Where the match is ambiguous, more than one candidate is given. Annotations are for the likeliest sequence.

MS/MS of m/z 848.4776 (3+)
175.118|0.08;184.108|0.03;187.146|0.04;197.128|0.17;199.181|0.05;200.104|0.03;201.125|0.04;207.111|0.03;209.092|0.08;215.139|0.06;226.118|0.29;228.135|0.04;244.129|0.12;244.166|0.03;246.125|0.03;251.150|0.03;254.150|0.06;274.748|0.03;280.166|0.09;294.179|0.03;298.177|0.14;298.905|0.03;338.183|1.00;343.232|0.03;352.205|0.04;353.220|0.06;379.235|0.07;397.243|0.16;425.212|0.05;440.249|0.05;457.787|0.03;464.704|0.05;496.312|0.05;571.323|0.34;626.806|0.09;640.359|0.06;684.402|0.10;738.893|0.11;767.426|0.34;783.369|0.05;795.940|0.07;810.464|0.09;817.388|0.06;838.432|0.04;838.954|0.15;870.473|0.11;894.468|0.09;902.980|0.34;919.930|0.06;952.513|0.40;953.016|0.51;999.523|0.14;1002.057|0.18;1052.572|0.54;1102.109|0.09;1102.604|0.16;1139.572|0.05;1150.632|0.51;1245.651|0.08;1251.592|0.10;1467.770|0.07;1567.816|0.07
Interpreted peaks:
y1 175.118
internal TL-CO 187.146
internal PV 197.128
internal VT 201.125
internal TL 215.139
b2-H2O 226.118
internal VQ 228.135
b2 244.129
internal PVT-H2O 280.166
internal PVT 298.177
y2 338.183
internal PVTV 397.243
b4 440.249
internal PVTVV 496.312
b6 640.359
y13²⁺ 738.893
y21³⁺ 767.426
y15²⁺ 838.954
y16-NH3²⁺ 894.468
y16²⁺ 902.980
y17²⁺ 952.513
y17²⁺ 13C 953.016
y18²⁺ 1002.057
y19²⁺ 1052.572
y20²⁺ 1102.109
y20²⁺ 13C 1102.604
y21²⁺ 1150.632
ID: DKPVTVVQSIGTEVIGTLRPDYR [probable]
Chemical formula: C112H187N31O36
Calculated mass: 2542.3755 Da
Intensity explained: 72%
Bonds covered: 10 of 22
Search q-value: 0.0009
Protein match: Hepatic and glial cell adhesion molecule (Hepacam, Q640R3)
Protein's organism: Mus musculus
Measured neutral mass: 2542.411 Da

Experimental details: Sample source (organism): Mus musculus. Experimental condition: material: brain tryptic digest; dose: 100 ng peptide injected. Digested with trypsin. Data were collected with HCD fragmentation on Q Exactive.